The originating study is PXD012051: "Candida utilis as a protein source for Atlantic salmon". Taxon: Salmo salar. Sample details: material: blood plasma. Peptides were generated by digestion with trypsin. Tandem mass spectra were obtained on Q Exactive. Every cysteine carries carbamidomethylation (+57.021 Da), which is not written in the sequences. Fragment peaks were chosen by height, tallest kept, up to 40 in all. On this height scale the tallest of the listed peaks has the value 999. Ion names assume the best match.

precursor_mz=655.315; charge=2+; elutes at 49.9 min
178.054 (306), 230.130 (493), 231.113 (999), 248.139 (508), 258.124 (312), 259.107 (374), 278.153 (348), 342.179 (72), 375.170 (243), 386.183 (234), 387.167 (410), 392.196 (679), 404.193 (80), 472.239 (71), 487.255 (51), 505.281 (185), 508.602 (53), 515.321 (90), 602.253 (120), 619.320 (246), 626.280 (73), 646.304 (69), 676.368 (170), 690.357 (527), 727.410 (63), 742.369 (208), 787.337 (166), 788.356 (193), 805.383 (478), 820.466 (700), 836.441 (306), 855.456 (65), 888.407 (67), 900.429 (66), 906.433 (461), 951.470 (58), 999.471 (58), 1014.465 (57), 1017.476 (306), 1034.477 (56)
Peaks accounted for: [(278.153, "y2"), (392.196, "y3"), (505.281, "y4"), (619.320, "y5"), (690.357, "y6"), (805.383, "y7"), (906.433, "y8"), (1034.477, "y9"), (404.193, "b3"), (375.170, "y3-NH3"), (788.356, "y7-NH3"), (1017.476, "y9-NH3"), (258.124, "b2-H2O"), (259.107, "b2-NH3"), (386.183, "b3-H2O"), (387.167, "b3-NH3"), (602.253, "b5-H2O"), (787.337, "b7-H2O"), (900.429, "b8-H2O"), (1014.465, "b9-H2O"), (248.139, "a2"), (646.304, "precursor-H2O++"), (342.179, "internal NIN")]
Assignment: QFQTN(+0.98)ANINMK
ID confidence: 0.99
Calculated monoisotopic mass: 1308.6132 Da
Matched intensity: 62%
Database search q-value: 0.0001
Source protein: CD59 glycoprotein (ly97.3, A0A1S3QTX5)
Residues: 72-82
Species: Salmo salar
Order taken from the database: Q1-F2, M10-K11